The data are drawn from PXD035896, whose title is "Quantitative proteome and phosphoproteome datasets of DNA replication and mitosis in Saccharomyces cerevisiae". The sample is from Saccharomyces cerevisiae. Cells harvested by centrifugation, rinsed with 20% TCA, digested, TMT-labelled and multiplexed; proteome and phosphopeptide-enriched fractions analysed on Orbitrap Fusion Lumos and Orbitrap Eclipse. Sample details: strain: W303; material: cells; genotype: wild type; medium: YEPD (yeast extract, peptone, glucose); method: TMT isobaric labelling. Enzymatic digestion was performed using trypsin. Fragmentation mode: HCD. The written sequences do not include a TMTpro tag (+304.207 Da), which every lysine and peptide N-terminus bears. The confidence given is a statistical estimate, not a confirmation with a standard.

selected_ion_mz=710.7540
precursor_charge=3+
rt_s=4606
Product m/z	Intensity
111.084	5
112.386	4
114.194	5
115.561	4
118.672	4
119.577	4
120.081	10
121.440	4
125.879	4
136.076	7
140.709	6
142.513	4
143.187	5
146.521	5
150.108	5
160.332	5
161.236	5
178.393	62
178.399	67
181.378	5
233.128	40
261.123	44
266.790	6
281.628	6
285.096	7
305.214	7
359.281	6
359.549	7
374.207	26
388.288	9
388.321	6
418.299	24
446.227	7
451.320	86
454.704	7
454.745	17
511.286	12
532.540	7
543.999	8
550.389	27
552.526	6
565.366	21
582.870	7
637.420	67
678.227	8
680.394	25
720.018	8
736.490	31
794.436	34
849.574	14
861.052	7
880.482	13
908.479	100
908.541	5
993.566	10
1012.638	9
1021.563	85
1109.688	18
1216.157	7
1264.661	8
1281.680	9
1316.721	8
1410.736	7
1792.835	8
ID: LFDNNLPYLVSVK (prob. 99%)
Mass error: +0.9 ppm | Protein's organism: Saccharomyces cerevisiae | Measured neutral mass: 2129.240 Da
Peak labels:
451.320,y1
550.389,y2
637.420,y3
736.490,y4
849.574,y5
1012.638,y6
1109.688,y7
418.299,b1
565.366,b2
680.394,b3
794.436,b4
908.479,b5
1021.563,b6
1281.680,b8
1264.661,b8-NH3
880.482,a5
993.566,a6
233.128,PY-CO internal
261.123,PY internal
374.207,LPY internal
120.081,F immonium
136.076,Y immonium
305.214,cleaved tag